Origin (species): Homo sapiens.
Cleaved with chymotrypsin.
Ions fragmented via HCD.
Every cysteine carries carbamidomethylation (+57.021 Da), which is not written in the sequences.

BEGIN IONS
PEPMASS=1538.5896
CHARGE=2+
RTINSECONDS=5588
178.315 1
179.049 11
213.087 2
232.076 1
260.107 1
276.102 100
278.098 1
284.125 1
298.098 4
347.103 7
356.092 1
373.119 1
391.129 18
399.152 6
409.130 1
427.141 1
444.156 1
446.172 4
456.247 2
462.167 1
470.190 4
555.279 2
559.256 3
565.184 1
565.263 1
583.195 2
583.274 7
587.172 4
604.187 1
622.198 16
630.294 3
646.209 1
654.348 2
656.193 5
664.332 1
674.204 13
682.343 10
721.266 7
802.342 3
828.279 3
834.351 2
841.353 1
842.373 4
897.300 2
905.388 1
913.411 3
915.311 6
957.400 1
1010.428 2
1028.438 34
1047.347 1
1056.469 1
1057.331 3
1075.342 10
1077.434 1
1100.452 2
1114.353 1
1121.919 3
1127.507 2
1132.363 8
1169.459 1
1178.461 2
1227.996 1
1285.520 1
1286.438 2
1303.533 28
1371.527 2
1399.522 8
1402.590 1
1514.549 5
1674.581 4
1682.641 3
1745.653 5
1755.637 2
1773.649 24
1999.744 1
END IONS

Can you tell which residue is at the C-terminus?
C = cysteine.

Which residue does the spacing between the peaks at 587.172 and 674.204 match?
The difference is 87.032, which corresponds to serine (S), residue mass 87.032.

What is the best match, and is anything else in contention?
{"HCECSPGSCGPGLDCVPEGDALVCADPC": "99%"}

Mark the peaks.
179.049 -> y1; 213.087 -> internal-DP; 232.076 -> internal-CA; 260.107 -> internal-CV; 276.102 -> y2; 284.125 -> internal-PEG; 298.098 -> b2; 347.103 -> internal-CAD; 373.119 -> y3-H2O; 391.129 -> y3; 399.152 -> internal-PEGD; 409.130 -> b3-H2O; 427.141 -> b3; 444.156 -> y4-H2O; 446.172 -> internal-GLDC; 462.167 -> y4; 470.190 -> internal-PEGDA; 583.274 -> internal-PEGDAL; 587.172 -> b4; 604.187 -> y5-H2O; 622.198 -> y5; 646.209 -> a5; 656.193 -> b5-H2O; 674.204 -> b5; 721.266 -> y6; 828.279 -> b7; 834.351 -> y7; 897.300 -> b8-H2O; 905.388 -> y8; 915.311 -> b8; 1047.347 -> a9; 1057.331 -> b9-H2O; 1075.342 -> b9; 1077.434 -> y10; 1114.353 -> b10-H2O; 1121.919 -> b21++; 1132.363 -> b10; 1169.459 -> b22-H2O++; 1178.461 -> b22++; 1227.996 -> b23++; 1285.520 -> y12-H2O; 1286.438 -> b12; 1303.533 -> y12; 1371.527 -> a13; 1399.522 -> b13; 1402.590 -> y13; 1514.549 -> b14; 1674.581 -> b15; 1745.653 -> a16; 1755.637 -> b16-H2O; 1773.649 -> b16; 1999.744 -> b18

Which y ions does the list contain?
y1, y2, y3, y4, y5, y6, y7, y8, y10, y12 and y13.

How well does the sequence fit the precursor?
theoretical_mz=1538.5870; error=+1.7 ppm.

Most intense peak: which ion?
Peak m/z 276.102 -> y2: the last 2 residues (PC), charge 1+.